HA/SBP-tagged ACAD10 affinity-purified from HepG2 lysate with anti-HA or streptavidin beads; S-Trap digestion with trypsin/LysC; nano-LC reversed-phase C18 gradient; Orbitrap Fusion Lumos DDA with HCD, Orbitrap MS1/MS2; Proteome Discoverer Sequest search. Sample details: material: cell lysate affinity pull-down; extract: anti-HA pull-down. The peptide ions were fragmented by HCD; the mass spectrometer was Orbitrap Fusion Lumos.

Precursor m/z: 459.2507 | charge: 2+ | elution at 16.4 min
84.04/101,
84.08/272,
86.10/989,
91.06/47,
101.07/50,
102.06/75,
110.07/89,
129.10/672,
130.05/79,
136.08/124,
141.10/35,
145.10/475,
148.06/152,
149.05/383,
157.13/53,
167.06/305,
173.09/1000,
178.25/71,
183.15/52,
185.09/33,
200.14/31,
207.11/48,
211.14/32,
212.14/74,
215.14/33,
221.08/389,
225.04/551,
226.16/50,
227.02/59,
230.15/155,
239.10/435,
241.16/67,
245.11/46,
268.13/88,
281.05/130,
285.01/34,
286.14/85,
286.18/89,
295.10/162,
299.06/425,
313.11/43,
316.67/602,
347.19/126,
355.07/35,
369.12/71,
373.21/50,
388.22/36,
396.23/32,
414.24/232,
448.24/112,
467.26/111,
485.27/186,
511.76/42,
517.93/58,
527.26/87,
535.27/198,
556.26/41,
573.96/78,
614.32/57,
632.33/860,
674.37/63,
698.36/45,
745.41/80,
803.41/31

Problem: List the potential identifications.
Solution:
1. TALPSTKAE: confident, 99%

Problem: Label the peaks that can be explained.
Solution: 84.04 = Imm-E-H2O, 84.08 = Imm-K-NH3, 86.10 = Imm-L/I, 102.06 = Imm-E, 130.05 = y1-H2O, 145.10 = a2, 148.06 = y1, 173.09 = b2, 183.15 = int(LP-CO), 185.09 = int(PS), 200.14 = int(KA), 211.14 = int(LP), 212.14 = int(TK-H2O), 230.15 = int(TK), 268.13 = int(PST-H2O), 286.14 = int(PST), 286.18 = b3, 316.67 = y6²⁺, 347.19 = y3, 373.21 = y7²⁺, 388.22 = int(STKA), 414.24 = int(PSTK), 448.24 = y4, 485.27 = int(PSTKA), 535.27 = y5, 614.32 = y6-H2O, 632.33 = y6, 745.41 = y7